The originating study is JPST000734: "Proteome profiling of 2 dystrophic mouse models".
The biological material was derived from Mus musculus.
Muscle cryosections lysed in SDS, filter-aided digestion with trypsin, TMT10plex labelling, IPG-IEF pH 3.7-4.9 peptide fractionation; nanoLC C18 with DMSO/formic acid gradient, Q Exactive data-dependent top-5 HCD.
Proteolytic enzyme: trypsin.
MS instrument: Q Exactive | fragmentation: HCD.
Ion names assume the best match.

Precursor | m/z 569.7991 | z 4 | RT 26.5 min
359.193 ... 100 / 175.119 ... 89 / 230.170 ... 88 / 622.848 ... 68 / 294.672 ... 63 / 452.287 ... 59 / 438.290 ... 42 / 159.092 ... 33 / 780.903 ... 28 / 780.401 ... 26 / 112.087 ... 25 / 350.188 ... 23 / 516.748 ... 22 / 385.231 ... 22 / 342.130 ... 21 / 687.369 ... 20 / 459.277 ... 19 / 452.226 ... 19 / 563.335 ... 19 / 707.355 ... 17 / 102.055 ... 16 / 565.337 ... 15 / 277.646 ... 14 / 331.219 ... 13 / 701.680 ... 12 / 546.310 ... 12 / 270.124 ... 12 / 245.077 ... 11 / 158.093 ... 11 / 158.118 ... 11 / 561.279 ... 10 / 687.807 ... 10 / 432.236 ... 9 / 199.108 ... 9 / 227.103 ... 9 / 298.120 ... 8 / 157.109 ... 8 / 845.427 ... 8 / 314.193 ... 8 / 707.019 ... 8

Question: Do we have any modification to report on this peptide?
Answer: Yes, the peptide is modified: a TMT 6/10/11-plex tag on the N-terminus and a TMT 6/10/11-plex tag on K4.

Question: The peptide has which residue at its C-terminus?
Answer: R, that is, arginine.

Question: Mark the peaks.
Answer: 102.055 (imm(E)), 112.087 (imm(R-NH3)), 157.109 (y1-H2O), 158.093 (y1-NH3), 159.092 (imm(W)), 175.119 (y1), 199.108 (internal-PE-CO), 227.103 (internal-PE), 230.170 (cleaved tag), 245.077 (internal-ED), 294.672 (y4++), 314.193 (y2-NH3), 331.219 (b1), 342.130 (internal-PED), 350.188 (y5-H2O++), 359.193 (y5++), 385.231 (y3-NH3), 452.226 (y7++), 452.287 (b4++), 459.277 (b2), 516.748 (y8++), 546.310 (b3), 565.337 (b6++), 622.848 (b7++), 687.369 (b8++), 780.401 (b10++), 780.903 (b10++ 13C)

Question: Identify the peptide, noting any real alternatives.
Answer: [TMT6plex]-TQSK[TMT6plex]PEDEADEWARR
Match probability: 0.99

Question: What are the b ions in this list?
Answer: b1, b2, b3, b4, b6, b7, b8 and b10.

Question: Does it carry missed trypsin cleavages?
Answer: 1 (after R14).

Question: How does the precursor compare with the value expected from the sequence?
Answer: The theoretical value, m/z 569.7972, yields a relative error of +3.3 ppm.

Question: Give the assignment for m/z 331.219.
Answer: The ion b1 accounts for m/z 331.219: the first residue (T), charge 1+.